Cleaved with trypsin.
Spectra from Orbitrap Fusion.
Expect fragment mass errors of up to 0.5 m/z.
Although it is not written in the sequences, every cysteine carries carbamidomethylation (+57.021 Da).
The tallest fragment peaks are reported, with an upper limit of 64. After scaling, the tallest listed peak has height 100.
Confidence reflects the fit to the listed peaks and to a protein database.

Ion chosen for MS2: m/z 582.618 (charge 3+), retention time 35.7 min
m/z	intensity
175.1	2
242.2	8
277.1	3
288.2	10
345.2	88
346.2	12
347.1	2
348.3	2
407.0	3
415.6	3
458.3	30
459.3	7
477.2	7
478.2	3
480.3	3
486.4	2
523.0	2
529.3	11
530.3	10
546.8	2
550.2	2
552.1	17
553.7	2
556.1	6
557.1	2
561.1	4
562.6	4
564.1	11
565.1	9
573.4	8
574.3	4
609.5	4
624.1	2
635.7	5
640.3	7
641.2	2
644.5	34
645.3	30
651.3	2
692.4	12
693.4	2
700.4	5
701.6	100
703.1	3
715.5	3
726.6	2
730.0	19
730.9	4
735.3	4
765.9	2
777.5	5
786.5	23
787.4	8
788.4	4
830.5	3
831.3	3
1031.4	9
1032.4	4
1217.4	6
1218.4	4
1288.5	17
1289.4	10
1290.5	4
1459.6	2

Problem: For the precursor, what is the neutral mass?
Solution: The value is 1744.832 Da, the product of (m/z − 1.00728) and 3.

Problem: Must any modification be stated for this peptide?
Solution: None.

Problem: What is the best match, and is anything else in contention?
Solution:
  YIAEYFEDADALGIR - 99%

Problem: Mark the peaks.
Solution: 175.1 = y1, 277.1 = b2, 288.2 = y2, 345.2 = y3, 415.6 = y8^2, 458.3 = y4, 477.2 = b4, 478.2 = b4 M+1, 480.3 = y9^2, 529.3 = y5, 552.1 = b9^2, 553.7 = y10^2, 640.3 = b5, 641.2 = b5 M+1, 644.5 = y6 or b11^2, 692.4 = b12-H2O^2, 701.6 = b12^2, 715.5 = y7, 730.0 = b13^2, 735.3 = y13^2, 777.5 = b14-H2O^2, 786.5 = b14^2, 830.5 = y8, 1031.4 = b8, 1032.4 = b8 M+1, 1217.4 = b10, 1218.4 = b10 M+1, 1288.5 = b11, 1289.4 = b11 M+1

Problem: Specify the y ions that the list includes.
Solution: y1, y2, y3, y4, y5, y7, y8, y9, y10 and y13.

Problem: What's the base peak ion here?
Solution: For m/z 701.6, the assignment is b12^2: the first 12 residues (YIAEYFEDADAL), charge 2+.

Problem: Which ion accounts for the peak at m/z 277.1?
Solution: m/z 277.1 is identified as b2, representing the first 2 residues (YI), charge 1+.

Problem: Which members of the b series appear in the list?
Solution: b2, b4, b5, b8, b9, b10, b11, b12, b13 and b14.